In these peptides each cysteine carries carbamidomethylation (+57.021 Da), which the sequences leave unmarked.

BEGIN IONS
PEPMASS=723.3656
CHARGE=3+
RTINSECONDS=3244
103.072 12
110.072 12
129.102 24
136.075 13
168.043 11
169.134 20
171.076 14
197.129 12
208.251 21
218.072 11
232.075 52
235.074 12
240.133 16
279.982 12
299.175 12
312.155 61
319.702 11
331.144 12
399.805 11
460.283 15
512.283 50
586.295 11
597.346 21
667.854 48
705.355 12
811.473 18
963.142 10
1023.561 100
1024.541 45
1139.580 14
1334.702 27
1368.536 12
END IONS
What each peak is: y4 (460.283), y5 +H (597.346), y5 2+ (299.175), y7 +TL (811.473), y9 +PD (1023.561), y9 2+ (512.283), y12 +PVD (1334.702), y12 2+ (667.854), b2 +AC (232.075), b3 +V (331.144), VP-CO internal (169.134), VP internal (197.129), SM(+15.99) internal (235.074), PVD internal (312.155), Imm-H (110.072)
Best match: ACVSM(+15.99)LGVPVDPDTLHATLR
Confidence: fairly confident
Modifications: oxidation on M5
Elemental formula: C92H154N26O30S2
Calculated monoisotopic mass: 2167.0766 Da
Share of listed intensity explained: 65%
Bond coverage: 7 of 19
Protein's organism: Homo sapiens
Neutral mass: 2167.075 Da
Order not shown by the fragments: A1-C2, S4-V8, P9-D11, P12-D13, T14-L15, A17-R20

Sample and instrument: Origin (species): Homo sapiens. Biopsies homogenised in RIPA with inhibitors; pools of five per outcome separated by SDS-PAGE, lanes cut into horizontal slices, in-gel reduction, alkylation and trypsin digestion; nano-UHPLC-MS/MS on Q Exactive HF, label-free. Experimental condition: run type: fraction series; material: kidney cortex biopsy, pooled; fraction: gel slice 01. enzyme=trypsin. Source instrument: Q Exactive HF.